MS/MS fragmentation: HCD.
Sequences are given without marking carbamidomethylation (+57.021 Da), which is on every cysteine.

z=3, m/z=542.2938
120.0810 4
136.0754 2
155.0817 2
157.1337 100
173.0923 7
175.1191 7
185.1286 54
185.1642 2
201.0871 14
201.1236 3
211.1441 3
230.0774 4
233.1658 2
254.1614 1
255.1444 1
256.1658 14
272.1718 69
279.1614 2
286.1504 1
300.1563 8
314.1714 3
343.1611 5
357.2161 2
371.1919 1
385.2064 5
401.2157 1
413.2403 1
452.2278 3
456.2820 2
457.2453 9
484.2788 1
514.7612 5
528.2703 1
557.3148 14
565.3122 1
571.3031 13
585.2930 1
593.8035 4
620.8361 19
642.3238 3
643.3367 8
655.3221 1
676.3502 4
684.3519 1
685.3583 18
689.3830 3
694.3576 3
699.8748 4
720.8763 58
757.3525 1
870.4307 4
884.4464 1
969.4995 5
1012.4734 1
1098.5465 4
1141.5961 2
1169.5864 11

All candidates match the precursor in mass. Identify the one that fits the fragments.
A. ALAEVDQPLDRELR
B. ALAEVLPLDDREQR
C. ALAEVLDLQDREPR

C, namely ALAEVLDLQDREPR.

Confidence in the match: 0.99
Assignments:
m/z 157.1337: a2+
m/z 173.0923: int AE-CO
m/z 175.1191: y1+
m/z 185.1286: b2+
m/z 201.0871: int AE
m/z 254.1614: y2-H2O+
m/z 255.1444: y2-NH3+
m/z 256.1658: b3+
m/z 272.1718: y2+
m/z 279.1614: y4++
m/z 286.1504: int RE
m/z 300.1563: int AEV
m/z 314.1714: int LAE
m/z 357.2161: a4+
m/z 385.2064: b4+
m/z 401.2157: y3+
m/z 413.2403: int LAEV
m/z 456.2820: a5+
m/z 457.2453: y7++
m/z 484.2788: b5+
m/z 514.7612: y8++
m/z 557.3148: y4+
m/z 571.3031: y9++
m/z 620.8361: y10++
m/z 655.3221: y5-NH3+
m/z 676.3502: y11-H2O++
m/z 685.3583: y11++
m/z 720.8763: y12++
m/z 1141.5961: y9+